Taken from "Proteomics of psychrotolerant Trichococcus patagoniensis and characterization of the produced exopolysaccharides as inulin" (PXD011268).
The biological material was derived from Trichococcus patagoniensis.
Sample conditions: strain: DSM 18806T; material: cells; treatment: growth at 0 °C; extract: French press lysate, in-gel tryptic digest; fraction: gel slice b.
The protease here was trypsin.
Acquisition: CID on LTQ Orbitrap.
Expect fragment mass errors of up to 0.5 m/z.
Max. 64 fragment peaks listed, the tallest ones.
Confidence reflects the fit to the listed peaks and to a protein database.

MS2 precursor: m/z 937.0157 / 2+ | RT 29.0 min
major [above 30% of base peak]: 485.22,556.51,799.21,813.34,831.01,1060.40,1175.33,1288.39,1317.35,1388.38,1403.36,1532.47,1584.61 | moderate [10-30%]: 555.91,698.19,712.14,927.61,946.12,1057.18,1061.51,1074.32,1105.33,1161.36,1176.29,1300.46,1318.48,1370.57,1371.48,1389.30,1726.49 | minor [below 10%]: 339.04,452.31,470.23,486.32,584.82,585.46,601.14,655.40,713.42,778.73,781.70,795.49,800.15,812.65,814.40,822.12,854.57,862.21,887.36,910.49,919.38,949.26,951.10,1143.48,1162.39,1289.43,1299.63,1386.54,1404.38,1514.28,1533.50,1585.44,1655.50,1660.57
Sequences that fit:
* VLKEDIDNFSGVAPVAAK (0.99)
Mods: none; Molecular formula: C84H137N21O27; Error: +9.4 ppm; Intensity explained: 86%; Bonds covered: 16 of 17; Species: Trichococcus patagoniensis; Order taken from the database: P14-V15
Annotated peaks: y5 = 485.22, y6 = 555.91, y7 = 655.40, y8 = 712.14, y9 = 799.21, y10 = 946.12, y11 = 1060.40, y12 = 1175.33, y13 = 1288.39, y14 = 1403.36, y15 = 1532.47, y16 = 1660.57, y16²⁺ = 831.01, y17²⁺ = 887.36, b4 = 470.23, b6 = 698.19, b7 = 813.34, b9 = 1074.32, b10 = 1161.36, b12 = 1317.35, b13 = 1388.38, b15 = 1584.61, b16 = 1655.50, b17 = 1726.49, y14-NH3 = 1386.54, b9-NH3 = 1057.18, b10-H2O = 1143.48, b12-NH3 = 1300.46, b13-H2O = 1370.57, b13-NH3 = 1371.48, precursor-H2O²⁺ = 927.61, y5 13C = 486.32, y9 13C = 800.15, b7 13C = 814.40, y11 13C = 1061.51, b10 13C = 1162.39, y12 13C = 1176.29, y13 13C = 1289.43, b12 13C = 1318.48, b13 13C = 1389.30, y14 13C = 1404.38, y15 13C = 1533.50, b15 13C = 1585.44